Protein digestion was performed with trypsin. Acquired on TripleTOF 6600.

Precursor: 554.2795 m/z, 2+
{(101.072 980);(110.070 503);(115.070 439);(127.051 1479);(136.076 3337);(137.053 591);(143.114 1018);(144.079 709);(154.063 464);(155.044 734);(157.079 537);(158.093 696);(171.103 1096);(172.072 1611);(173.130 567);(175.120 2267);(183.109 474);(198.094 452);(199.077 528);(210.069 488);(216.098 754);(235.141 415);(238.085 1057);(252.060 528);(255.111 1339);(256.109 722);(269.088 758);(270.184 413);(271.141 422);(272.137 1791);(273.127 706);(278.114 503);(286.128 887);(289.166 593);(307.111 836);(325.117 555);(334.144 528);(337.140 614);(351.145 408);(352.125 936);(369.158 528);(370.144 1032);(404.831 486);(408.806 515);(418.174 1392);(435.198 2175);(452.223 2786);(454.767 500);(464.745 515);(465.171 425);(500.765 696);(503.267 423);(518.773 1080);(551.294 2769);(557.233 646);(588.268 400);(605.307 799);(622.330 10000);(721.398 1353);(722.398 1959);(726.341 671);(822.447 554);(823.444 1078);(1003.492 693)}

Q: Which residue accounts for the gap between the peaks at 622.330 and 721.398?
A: The step is 99.068; valine (V) has residue mass 99.068 and matches it.

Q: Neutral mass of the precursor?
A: The calculation (m/z − 1.00728) × 2 returns 1106.544 Da.

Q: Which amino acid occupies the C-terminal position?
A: That is arginine (R).

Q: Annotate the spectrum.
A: [(175.120, "y1 +R"), (289.166, "y2 +N"), (452.223, "y3 +Y"), (551.294, "y4 +V"), (622.330, "y5 +A"), (721.398, "y6 +V"), (822.447, "y7 +T"), (172.072, "b2 +NG"), (158.093, "y1-NH3"), (272.137, "y2-NH3"), (435.198, "y3-NH3"), (605.307, "y5-NH3"), (154.063, "b2-H2O"), (155.044, "b2-NH3"), (269.088, "b3-NH3"), (369.158, "b4-H2O"), (144.079, "a2"), (216.098, "NT internal"), (270.184, "VAV internal"), (278.114, "YN internal"), (136.076, "imm. Y")]

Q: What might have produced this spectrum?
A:
1) NGNTVAVYNR (firm, 99%)

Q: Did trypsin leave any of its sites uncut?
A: Count: 0.

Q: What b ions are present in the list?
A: b2.

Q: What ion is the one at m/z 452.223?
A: At m/z 452.223: y3, corresponding to the last 3 residues (YNR), charge 1+.

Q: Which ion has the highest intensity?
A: Ion: y5. m/z: 622.330. Corresponds to the last 5 residues (AVYNR), charge 1+.